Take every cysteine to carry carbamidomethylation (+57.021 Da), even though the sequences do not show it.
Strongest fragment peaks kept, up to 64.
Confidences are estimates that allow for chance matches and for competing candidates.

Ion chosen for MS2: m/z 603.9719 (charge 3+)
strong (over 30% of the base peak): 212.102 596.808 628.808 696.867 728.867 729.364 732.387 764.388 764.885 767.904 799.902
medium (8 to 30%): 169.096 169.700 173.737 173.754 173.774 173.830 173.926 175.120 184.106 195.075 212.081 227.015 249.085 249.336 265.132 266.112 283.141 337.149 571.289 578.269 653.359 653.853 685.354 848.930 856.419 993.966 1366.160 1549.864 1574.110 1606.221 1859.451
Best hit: NPAASIPM(ox)RPSSQPGQR
Confidence: highly likely
Monoisotopic mass: 1808.8952 Da | Precursor mass error: -0.7 ppm | Bonds covered: 7 of 16 | Species: Homo sapiens | Residues whose order the peaks leave open: N1-P2, P7-R9, P10-Q16
Annotation:
y1 175.120
y8 856.419
y11++ 628.808
y12++ 685.354
y13++ 728.867
y14++ 764.388
y15++ 799.902
b2 212.102
b3 283.141
y10-H2O++ 571.289
y11-CH4SO++ 596.808
y13-CH4SO++ 696.867
y14-CH4SO++ 732.387
y15-CH4SO++ 767.904
b2-NH3 195.075
b3-H2O 265.132
b3-NH3 266.112
b4-NH3 337.149
a2 184.106
y13++ iso1 729.364
y14++ iso1 764.885

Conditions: This one is from Homo sapiens. Experimental condition: treatment: bait: KAT6A-TIF2 fusion. Proteins were subjected to digestion with trypsin. Data were collected with HCD fragmentation on Orbitrap Exploris 480.